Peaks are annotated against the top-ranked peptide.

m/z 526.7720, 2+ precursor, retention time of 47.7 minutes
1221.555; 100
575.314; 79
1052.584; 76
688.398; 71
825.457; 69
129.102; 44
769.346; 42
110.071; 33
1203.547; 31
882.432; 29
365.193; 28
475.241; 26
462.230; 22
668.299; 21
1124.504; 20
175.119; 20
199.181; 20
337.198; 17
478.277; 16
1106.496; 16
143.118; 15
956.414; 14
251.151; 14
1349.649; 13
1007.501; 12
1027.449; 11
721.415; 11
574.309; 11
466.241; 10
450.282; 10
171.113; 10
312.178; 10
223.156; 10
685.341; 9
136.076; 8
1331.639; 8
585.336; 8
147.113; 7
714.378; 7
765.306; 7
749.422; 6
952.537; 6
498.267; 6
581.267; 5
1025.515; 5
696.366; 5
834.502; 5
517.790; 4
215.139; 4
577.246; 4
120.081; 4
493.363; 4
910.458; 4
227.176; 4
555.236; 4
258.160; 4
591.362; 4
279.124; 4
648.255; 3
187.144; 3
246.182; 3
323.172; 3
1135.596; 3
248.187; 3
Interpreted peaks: 120.081 imm. F, 143.118 a2, 171.113 b2, 175.119 y1, 466.241 y4, 581.267 y5, 668.299 y6, 769.346 y7, 882.432 y8
Sequences that fit:
1. AVITSDGSFR (strong, 90%)
Calculated monoisotopic mass: 1051.5298 Da | Mass error: -0.4 ppm | Bonds covered: 6 of 9 | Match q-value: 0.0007 | Observed mass: 1051.529 Da

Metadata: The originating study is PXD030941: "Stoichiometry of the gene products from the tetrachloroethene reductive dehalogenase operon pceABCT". Sonication lysis, ultracentrifugation into soluble and membrane fractions, RapiGest, reduction/alkylation, Trypsin/LysC digestion, C18 stage tip; nanoLC C18 150 min gradient on Orbitrap Exploris 480, DDA top10 HCD. Protease: trypsin. The peptides were measured on Orbitrap Exploris 480.